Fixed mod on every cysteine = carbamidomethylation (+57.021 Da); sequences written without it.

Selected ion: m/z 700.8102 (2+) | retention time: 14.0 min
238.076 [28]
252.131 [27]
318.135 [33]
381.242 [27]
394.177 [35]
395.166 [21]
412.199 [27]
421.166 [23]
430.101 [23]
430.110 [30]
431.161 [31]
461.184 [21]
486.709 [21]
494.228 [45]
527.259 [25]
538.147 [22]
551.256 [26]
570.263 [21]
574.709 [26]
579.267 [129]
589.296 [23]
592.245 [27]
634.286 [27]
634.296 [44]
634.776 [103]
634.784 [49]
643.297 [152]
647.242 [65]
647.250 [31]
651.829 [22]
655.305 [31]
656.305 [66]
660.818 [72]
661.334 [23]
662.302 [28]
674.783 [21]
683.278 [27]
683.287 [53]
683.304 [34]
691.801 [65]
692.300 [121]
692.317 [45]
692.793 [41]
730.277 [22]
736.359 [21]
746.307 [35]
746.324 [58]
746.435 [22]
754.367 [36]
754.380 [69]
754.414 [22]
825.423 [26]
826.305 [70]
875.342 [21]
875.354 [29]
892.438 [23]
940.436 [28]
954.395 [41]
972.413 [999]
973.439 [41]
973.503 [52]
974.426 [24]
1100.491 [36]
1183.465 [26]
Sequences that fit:
1. DQGKPEVGEY(+79.97)AK | almost certain
PTMs: phosphorylation on Y10
Theoretical neutral mass: 1399.6021 Da
Precursor mass error: +2.7 ppm
Explained intensity: 58%
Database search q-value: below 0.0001
Taxon: Homo sapiens
Measured neutral mass: 1399.606 Da
Order not fixed by the main ion series: G8-E9, A11-K12
What each peak is: y3+ at 461.184; y5+ at 647.242; y6+ at 746.307; y7+ at 875.354; y8+ at 972.413; y8++ at 486.709; y9+ at 1100.491; y10++ at 579.267; y11++ at 643.297; b6+ at 655.305; b7+ at 754.367; b9+ at 940.436; b10+ at 1183.465; b10++ at 592.245; y8-H2O+ at 954.395; y10-H2O++ at 570.263; y11-H2O++ at 634.286; y11-NH3++ at 634.784; b7-H2O+ at 736.359; p-H3PO4++ at 651.829; p-H2O++ at 691.801; p-NH3++ at 692.300; internal GEY(+79.97) at 430.101

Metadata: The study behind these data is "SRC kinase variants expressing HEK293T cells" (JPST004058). Source organism: Homo sapiens. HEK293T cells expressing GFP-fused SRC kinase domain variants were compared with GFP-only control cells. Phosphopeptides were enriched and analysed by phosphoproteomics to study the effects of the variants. Experimental condition: strain: HEK293T; material: cell lysate; extract: TiO2 phosphopeptide enrichment. The enzyme used for digestion was trypsin.